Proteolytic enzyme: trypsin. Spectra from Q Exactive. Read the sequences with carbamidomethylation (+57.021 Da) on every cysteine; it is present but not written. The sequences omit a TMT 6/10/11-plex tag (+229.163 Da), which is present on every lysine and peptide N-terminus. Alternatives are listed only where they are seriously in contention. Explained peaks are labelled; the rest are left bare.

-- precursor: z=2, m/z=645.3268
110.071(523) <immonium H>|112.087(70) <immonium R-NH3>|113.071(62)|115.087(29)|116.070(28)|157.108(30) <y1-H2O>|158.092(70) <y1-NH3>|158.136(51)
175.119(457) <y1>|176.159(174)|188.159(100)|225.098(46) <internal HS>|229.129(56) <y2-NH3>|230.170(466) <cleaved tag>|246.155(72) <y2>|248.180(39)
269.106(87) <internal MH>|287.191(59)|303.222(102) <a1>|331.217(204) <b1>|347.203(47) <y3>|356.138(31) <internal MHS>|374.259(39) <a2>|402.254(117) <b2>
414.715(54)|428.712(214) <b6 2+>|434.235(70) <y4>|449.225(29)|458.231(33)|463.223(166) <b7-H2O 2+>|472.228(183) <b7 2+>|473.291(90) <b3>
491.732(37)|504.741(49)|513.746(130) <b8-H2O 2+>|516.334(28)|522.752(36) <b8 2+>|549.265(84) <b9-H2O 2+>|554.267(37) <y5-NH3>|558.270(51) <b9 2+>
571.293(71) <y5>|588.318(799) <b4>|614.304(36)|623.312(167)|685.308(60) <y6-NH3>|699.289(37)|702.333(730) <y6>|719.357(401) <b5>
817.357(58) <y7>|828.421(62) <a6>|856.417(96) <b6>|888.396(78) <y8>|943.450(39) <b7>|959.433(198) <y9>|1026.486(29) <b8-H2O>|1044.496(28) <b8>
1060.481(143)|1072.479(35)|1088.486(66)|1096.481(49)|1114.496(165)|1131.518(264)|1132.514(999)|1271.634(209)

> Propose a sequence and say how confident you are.
TAADMHSTAR
Probability correct: 99%
Also possible: n/a